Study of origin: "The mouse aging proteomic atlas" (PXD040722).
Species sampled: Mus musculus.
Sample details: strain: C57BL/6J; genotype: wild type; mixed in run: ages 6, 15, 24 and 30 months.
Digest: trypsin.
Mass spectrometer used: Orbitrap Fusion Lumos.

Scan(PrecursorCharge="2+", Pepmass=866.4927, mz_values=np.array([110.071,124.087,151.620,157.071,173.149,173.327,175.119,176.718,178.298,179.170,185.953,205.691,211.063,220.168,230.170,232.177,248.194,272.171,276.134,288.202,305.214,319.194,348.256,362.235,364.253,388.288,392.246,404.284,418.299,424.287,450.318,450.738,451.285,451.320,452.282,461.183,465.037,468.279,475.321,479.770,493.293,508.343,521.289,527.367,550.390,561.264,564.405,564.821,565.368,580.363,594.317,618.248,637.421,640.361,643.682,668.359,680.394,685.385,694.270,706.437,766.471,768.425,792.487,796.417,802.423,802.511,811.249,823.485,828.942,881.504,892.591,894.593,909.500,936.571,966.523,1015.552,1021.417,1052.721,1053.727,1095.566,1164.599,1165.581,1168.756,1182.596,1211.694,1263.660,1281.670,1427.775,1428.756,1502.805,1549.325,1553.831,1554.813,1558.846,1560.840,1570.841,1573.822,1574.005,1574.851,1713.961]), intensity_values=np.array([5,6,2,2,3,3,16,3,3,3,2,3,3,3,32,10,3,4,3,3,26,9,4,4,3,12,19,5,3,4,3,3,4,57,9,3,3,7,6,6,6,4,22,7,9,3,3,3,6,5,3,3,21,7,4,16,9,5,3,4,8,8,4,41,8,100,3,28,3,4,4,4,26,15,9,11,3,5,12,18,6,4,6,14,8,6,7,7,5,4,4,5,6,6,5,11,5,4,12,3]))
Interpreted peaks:
mz,ion
451.320,y1 +K[TMTpro]
550.390,y2 +V
637.421,y3 +S
766.471,y4 +E
823.485,y5 +G
936.571,y6 +L
1211.694,y8 +FQ
392.246,b1 +[TMTpro]-S
521.289,b2 +E
668.359,b3 +F
796.417,b4 +Q
909.500,b5 +L
966.523,b6 +G
1095.566,b7 +E
1182.596,b8 +S
1281.670,b9 +V
1165.581,b8-17
1263.660,b9-18
364.253,a1
493.293,a2
640.361,a3
768.425,a4
881.504,a5
305.214,tag ion
Peptide: [TMTpro]-SEFQLGESVK[TMTpro]
Estimated probability: 99%
Modifications: a TMTpro tag on the N-terminus and a TMTpro tag on K10
Elemental formula: C65[13C]14H128N14[15N]4O24
Calculated mass: 1730.9700 Da
Precursor error: +0.5 ppm
Protein: Guanine nucleotide-binding protein subunit alpha-12 (Gna12, P27600)
Location: 169-178
Species: Mus musculus
Order not shown by the fragments: none